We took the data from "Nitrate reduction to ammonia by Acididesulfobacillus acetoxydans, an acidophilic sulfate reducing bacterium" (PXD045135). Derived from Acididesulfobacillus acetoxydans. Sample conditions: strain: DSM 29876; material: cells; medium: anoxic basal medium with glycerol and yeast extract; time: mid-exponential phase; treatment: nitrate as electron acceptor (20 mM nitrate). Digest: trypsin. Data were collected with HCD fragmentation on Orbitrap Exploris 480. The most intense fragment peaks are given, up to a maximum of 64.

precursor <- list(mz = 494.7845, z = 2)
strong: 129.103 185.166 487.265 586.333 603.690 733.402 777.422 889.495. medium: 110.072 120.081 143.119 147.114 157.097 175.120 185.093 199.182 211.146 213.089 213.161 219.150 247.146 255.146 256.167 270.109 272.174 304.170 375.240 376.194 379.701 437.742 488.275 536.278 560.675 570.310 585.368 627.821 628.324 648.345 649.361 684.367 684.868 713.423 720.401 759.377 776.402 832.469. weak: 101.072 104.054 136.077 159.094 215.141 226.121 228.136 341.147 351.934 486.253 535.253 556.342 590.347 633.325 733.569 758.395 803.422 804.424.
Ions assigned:
120.081,immonium F
129.103,a2
157.097,b2
175.120,y1
219.150,internal VF-CO
247.146,internal VF
255.146,y2-NH3
256.167,b3
272.174,y2
487.265,y4
586.333,y5
733.402,y6
832.469,y7
889.495,y8
Potential peptides: {"VGVFVNTPR": "99%"}
Molecular formula: C45H73N13O12 | Calculated mass: 987.5502 Da | Precursor mass error: +4.3 ppm | Matched intensity: 49% | Cleavages seen: 7 of 8 | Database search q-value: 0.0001 | Protein match: N-(5'-phosphoribosyl)anthranilate isomerase (trpF, A0A8S0WZN8) | Residues: 57-65 | Order not fixed by the main ion series: N6-T7